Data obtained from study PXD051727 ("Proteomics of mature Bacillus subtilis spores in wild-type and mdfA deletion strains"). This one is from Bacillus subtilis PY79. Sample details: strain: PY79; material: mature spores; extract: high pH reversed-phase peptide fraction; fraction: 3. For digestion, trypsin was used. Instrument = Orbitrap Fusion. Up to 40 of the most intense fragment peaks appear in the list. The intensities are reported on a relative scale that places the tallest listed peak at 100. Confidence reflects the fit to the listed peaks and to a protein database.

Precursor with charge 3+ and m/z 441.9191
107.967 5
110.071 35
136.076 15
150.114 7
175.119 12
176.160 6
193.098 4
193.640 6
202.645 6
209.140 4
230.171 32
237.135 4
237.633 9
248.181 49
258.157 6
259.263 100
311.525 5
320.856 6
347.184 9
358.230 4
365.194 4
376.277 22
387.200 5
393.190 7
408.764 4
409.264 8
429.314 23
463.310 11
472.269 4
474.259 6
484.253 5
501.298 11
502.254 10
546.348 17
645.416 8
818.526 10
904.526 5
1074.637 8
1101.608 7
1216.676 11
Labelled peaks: y(1) +K[+229.1629] (376.28); y(2) +S (463.31); b(2) +HV (237.14); b(3) +Q (365.19); b(4) +H (502.25); y(3)-CH4SO (546.35); y(4)-CH4SO (645.42); b(3)-H2O (347.18); a(2) (209.14); a(4) (474.26); H immonium (110.07); cleaved tag (230.17)
First choice: HVQHLVM[+15.9949]SK[+229.1629]
Conf.: favoured, 75%
Competing matches: something unlisted, outside chance, 25%
Precursor neutral mass: 1322.735 Da